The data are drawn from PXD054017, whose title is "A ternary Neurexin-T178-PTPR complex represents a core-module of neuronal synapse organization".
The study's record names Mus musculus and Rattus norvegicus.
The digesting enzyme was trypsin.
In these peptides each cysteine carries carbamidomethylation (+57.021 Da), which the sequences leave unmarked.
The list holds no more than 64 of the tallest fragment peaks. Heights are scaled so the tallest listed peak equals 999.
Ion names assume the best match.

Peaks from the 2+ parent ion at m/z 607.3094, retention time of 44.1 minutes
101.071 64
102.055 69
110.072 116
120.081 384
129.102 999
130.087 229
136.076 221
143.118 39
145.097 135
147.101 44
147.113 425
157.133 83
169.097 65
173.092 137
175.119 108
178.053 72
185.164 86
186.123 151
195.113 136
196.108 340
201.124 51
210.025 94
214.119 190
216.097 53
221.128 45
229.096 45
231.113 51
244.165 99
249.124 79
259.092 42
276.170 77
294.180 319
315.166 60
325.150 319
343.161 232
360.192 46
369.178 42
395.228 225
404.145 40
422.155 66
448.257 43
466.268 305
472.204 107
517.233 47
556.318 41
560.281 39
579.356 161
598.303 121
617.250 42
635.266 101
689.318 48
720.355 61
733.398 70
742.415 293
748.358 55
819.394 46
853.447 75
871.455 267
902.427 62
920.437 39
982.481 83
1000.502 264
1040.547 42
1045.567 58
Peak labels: 147.113 [y1] | 294.180 [y2] | 395.228 [y3] | 466.268 [y4] | 579.356 [y5] | 742.415 [y6] | 871.455 [y7] | 1000.502 [y8] | 214.119 [b2] | 343.161 [b3] | 472.204 [b4] | 635.266 [b5] | 748.358 [b6] | 819.394 [b7] | 920.437 [b8] | 129.102 [y1-H2O] | 130.087 [y1-NH3] | 276.170 [y2-H2O] | 448.257 [y4-H2O] | 853.447 [y7-H2O] | 982.481 [y8-H2O] | 196.108 [b2-H2O] | 325.150 [b3-H2O] | 617.250 [b5-H2O] | 902.427 [b8-H2O] | 186.123 [a2] | 315.166 [a3] | 720.355 [a6] | 598.303 [p-H2O++] | 145.097 [int. AT-CO] | 173.092 [int. AT] | 221.128 [int. TF-CO] | 231.113 [int. TF-H2O] | 249.124 [int. TF] | 259.092 [int. EE] | 404.145 [int. EEY-H2O] | 422.155 [int. EEY] | 102.055 [imm E] | 120.081 [imm F] | 136.076 [imm Y]
First choice: (fo)-GKEEYIATFK
Probability: 90%
Next best: none
Monoisotopic mass: 1212.6027 Da
Precursor mass error: +1.3 ppm
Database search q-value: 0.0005
Precursor neutral mass: 1212.604 Da
Order not shown by the fragments: G1-K2